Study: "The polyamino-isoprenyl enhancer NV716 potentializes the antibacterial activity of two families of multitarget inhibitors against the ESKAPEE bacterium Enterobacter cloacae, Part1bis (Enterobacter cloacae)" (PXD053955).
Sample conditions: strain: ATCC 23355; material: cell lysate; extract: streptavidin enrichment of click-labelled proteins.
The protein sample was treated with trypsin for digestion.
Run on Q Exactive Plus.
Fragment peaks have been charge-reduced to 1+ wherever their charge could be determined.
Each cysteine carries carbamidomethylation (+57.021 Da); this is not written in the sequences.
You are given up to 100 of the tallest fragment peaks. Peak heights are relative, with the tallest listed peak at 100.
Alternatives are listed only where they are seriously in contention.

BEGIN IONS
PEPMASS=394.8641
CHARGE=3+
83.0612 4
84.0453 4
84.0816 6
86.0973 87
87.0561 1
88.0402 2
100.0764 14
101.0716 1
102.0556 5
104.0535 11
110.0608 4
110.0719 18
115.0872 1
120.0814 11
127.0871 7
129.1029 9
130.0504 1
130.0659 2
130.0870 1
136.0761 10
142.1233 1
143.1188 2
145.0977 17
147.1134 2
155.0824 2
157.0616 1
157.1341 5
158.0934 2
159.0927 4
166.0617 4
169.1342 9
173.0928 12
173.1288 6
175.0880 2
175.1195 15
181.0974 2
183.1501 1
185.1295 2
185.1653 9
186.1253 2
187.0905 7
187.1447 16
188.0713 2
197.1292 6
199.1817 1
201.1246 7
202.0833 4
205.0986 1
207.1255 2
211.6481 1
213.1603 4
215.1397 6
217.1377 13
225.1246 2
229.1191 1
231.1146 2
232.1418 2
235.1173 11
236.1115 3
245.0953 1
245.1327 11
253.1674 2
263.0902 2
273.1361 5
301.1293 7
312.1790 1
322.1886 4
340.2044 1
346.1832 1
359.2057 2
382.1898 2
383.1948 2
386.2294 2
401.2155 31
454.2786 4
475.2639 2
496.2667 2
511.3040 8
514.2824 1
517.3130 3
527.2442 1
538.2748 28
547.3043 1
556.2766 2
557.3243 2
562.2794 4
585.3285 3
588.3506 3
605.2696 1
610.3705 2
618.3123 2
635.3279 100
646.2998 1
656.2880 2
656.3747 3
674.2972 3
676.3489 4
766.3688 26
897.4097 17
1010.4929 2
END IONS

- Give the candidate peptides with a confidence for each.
  ATIMMPHPER
Reliability: high, 99%

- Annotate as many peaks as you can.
  84.0453 is immonium E-H2O; 86.0973 is immonium L/I; 102.0556 is immonium E; 104.0535 is immonium M; 110.0719 is immonium H; 145.0977 is a2; 155.0824 is b2-H2O; 158.0934 is y1-NH3; 173.0928 is b2; 175.1195 is y1; 187.1447 is TI-CO internal; 197.1292 is TI-H2O internal; 207.1255 is PH-CO internal; 215.1397 is TI internal; 217.1377 is IM-CO internal; 235.1173 is PH internal; 245.1327 is IM internal; 263.0902 is MM internal; 346.1832 is TIM internal; 401.2155 is y3; 538.2748 is y4; 556.2766 is y9^2; 635.3279 is y5; 766.3688 is y6; 897.4097 is y7; 1010.4929 is y8

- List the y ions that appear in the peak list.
  y1, y3, y4, y5, y6, y7, y8 and y9.